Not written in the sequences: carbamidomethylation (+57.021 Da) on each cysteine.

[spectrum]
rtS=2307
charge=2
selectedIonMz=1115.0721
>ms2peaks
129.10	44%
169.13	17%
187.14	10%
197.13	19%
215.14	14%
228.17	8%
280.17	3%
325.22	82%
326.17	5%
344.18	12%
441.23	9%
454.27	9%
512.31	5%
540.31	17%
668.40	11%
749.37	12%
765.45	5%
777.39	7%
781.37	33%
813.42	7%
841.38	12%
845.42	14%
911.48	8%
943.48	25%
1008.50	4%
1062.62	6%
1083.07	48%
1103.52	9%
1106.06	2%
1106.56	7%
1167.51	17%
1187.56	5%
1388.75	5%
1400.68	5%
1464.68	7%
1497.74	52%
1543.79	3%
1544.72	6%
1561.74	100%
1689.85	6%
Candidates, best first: {"TLEPVKPPTVPNDYM[Oxidation]TSPAR": "90%"}
PTMs: oxidation on M15; Calculated monoisotopic mass: 2228.1147 Da; Matched intensity: 89%; Source protein: Abl interactor 1 (ABI1, Q8IZP0); Location: 200-219; Species: Homo sapiens
Peak labels:
a2	187.14
b2-H2O	197.13
b2	215.14
VK internal	228.17
PVK internal	325.22
b3-H2O	326.17
b3	344.18
b4	441.23
EPVK internal	454.27
a5	512.31
b5	540.31
b6	668.40
y14-CH4SO 2+	749.37
b7	765.45
y7-CH4SO	777.39
y14 2+	781.37
y15-CH4SO 2+	813.42
y7	841.38
y15 2+	845.42
y17-CH4SO 2+	911.48
y17 2+	943.48
b10	1062.62
p-CH4SO 2+	1083.07
y10-CH4SO	1103.52
p-H2O 2+	1106.06
p-NH3 2+	1106.56
y10	1167.51
b13	1388.75
y13-CH4SO	1400.68
y13	1464.68
y14-CH4SO	1497.74
y14-NH3	1544.72
y14	1561.74
y15	1689.85

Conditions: The origin of the sample is Homo sapiens. The protein sample was treated with trypsin for digestion. Method used for fragmentation: HCD.